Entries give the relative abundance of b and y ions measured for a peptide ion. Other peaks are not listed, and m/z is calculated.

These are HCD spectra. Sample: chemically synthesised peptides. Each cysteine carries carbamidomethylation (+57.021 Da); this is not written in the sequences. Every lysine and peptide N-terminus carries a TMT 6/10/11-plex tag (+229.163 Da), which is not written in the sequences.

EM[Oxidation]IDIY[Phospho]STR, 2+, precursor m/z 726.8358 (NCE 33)
175.119, int 380 <y1>;
276.167, int 60 <y2>;
359.213, int 300 <b1>;
363.199, int 40 <y3>;
506.248, int 80 <b2>;
606.228, int 80 <y4>;
619.332, int 80 <b3>;
719.312, int 999 <y5>;
734.359, int 380 <b4>;
834.339, int 150 <y6>;
847.443, int 130 <b5>;
947.423, int 80 <y7>;
1090.473, int 50 <b6>;
1094.459, int 50 <y8>;
1177.505, int 40 <b7>